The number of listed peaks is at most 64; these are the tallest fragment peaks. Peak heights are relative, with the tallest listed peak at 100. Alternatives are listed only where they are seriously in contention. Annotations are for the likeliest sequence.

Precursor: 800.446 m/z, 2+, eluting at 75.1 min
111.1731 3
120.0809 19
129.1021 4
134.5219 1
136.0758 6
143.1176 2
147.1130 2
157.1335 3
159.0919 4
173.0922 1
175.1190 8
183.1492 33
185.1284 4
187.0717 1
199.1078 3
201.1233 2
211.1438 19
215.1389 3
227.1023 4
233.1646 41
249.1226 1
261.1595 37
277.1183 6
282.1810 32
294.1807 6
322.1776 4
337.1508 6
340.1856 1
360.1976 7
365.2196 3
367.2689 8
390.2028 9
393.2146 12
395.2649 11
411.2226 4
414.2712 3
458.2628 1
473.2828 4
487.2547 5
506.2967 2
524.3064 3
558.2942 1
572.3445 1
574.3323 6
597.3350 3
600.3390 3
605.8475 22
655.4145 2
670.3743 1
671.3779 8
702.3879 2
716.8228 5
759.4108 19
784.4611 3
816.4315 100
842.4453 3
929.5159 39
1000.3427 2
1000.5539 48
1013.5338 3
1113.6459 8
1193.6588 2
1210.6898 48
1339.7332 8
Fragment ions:
175.1190 y1 +R
360.1976 y3 +AN
473.2828 y4 +L
574.3323 y5 +T
702.3879 y6 +Q
759.4108 y7 +G
816.4315 y8 +G
929.5159 y9 +I
1000.5539 y10 +A
1113.6459 y11 +I
1210.6898 y12 +P
605.8475 y12^2+
1339.7332 y13 +E
670.3743 y13^2+
261.1595 b2 +LF
390.2028 b3 +E
487.2547 b4 +P
600.3390 b5 +I
671.3779 b6 +A
784.4611 b7 +I
1193.6588 y12-NH3
597.3350 y12-NH3^2+
233.1646 a2
572.3445 a5
157.1335 internal-IA-CO
183.1492 internal-PI-CO
185.1284 internal-IA
199.1078 internal-EP-CO
211.1438 internal-PI
215.1389 internal-TL
227.1023 internal-EP
249.1226 internal-FE-CO
277.1183 internal-FE
282.1810 internal-PIA
322.1776 internal-EPI-H2O
340.1856 internal-EPI
395.2649 internal-PIAI
411.2226 internal-EPIA
120.0809 F immonium
Match: LFEPIAIGGQTLANR [firm, 99%]
Molecular formula: C72H118N20O21
Bonds covered: 12 of 14
Observed mass: 1598.877 Da

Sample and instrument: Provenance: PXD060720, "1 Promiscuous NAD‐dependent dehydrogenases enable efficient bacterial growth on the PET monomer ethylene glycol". Taxonomy: Paracoccus denitrificans SD1. The protease used was trypsin. Mass spectrometer: Orbitrap Exploris 480. Fragmentation method: HCD.